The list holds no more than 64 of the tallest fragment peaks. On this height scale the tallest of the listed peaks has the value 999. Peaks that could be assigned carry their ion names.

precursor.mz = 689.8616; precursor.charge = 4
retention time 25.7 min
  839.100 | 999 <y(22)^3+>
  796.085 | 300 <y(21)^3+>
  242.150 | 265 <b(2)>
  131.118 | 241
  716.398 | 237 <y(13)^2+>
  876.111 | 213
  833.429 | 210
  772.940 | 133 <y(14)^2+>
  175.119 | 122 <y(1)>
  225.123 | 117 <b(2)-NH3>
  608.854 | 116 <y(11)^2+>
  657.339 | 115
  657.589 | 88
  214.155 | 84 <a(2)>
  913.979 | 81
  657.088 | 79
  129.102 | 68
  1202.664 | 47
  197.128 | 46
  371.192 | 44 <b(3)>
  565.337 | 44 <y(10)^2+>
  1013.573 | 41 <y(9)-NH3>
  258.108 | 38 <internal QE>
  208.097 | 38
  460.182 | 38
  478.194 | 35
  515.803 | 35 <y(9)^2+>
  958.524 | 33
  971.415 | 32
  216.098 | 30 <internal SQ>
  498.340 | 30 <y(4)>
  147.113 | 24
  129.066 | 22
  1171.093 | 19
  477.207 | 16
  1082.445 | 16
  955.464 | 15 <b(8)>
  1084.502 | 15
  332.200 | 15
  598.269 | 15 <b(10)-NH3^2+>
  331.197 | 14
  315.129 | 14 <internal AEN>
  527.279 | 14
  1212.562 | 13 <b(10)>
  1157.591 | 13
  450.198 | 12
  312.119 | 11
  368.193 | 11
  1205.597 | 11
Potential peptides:
  LQEAENRNQELSQSVSSTTRPLLR 90%
Calculated monoisotopic mass: 2755.4213 Da
Error: -1.4 ppm
Protein's organism: Homo sapiens
Measured neutral mass: 2755.417 Da

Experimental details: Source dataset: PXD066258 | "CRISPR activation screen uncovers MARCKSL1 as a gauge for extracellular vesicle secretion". Species sampled: Homo sapiens. enzyme=trypsin. The fragmentation method was HCD.